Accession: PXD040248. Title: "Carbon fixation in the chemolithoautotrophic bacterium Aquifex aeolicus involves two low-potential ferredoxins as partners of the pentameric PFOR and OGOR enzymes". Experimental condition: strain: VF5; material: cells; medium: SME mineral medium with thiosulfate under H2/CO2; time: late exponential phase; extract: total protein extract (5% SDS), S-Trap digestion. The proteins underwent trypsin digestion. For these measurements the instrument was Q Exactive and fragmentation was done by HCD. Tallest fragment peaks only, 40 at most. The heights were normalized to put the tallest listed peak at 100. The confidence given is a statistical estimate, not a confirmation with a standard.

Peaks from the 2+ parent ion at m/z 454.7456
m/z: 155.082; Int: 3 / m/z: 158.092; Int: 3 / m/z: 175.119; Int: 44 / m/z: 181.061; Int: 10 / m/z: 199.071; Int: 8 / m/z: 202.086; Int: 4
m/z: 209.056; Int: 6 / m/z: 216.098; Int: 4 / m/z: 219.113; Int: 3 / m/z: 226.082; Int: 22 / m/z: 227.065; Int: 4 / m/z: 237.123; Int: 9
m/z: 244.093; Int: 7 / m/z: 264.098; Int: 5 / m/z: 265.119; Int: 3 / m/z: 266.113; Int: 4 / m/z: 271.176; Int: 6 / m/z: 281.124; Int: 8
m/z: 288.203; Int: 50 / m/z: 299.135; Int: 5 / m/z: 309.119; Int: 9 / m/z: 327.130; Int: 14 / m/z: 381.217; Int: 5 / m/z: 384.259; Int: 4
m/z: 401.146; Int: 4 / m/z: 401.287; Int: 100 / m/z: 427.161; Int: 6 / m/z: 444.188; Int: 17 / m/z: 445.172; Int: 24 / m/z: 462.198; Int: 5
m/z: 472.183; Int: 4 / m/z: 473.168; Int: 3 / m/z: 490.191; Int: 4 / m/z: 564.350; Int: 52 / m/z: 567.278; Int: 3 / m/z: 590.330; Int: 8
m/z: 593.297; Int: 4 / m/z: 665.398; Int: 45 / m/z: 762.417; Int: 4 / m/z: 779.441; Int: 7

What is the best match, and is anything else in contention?
ENTYLIR
Probability correct: 0.99
Close rivals: -

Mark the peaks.
158.092 -> y(1)-NH3, 175.119 -> y(1), 216.098 -> a(2), 226.082 -> b(2)-H2O, 227.065 -> b(2)-NH3, 237.123 -> int. TY-CO, 244.093 -> b(2), 265.119 -> int. TY, 271.176 -> y(2)-NH3, 288.203 -> y(2), 327.130 -> b(3)-H2O, 381.217 -> y(6)-H2O^2, 384.259 -> y(3)-NH3, 401.287 -> y(3), 490.191 -> b(4)-H2O, 564.350 -> y(4), 665.398 -> y(5), 762.417 -> y(6)-NH3, 779.441 -> y(6)

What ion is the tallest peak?
m/z 401.287 is due to y(3), that is, the last 3 residues (LIR), charge 1+.

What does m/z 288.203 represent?
m/z 288.203 is labelled y(2), which refers to the last 2 residues (IR), charge 1+.